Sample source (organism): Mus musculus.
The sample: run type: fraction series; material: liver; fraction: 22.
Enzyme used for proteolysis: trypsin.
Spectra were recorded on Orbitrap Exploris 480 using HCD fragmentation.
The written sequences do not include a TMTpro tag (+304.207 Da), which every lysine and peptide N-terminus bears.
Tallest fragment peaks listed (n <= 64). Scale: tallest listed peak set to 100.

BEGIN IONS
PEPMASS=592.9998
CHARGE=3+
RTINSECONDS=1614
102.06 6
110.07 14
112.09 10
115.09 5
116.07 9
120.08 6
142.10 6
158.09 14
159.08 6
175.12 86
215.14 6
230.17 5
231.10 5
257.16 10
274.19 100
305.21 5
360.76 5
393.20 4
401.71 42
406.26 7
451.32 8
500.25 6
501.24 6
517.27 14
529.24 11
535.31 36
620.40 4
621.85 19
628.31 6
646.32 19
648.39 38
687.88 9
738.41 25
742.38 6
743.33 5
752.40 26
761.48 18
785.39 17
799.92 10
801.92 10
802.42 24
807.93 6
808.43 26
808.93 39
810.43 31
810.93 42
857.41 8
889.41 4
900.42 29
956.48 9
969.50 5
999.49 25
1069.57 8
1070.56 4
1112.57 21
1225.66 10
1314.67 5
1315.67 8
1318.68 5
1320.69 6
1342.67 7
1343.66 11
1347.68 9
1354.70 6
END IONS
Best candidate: TELLVDRENEVR [99%]
Mods: only the fixed ones; Matched intensity: 63%; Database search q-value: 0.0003; Species: Mus musculus; Residues whose order the peaks leave open: V5-D6
Identified fragments:
E immonium 102.06
R-NH3 immonium 112.09
y_1-NH3 158.09
y_1 175.12
y_2-NH3 257.16
y_2 274.19
intact tag 305.21
y_6-NH3++ 393.20
y_6++ 401.71
b_1 406.26
y_4-NH3 500.25
y_4 517.27
internal-RENE 529.24
b_2 535.31
a_3 620.40
y_10++ 621.85
y_5-H2O 628.31
y_5 646.32
b_3 648.39
b_9++ 687.88
b_10++ 752.40
b_4 761.48
y_6-NH3 785.39
y_6 802.42
y_7-NH3 900.42
y_8-NH3 999.49
y_9-NH3 1112.57
y_10-NH3 1225.66
y_11-NH3 1354.70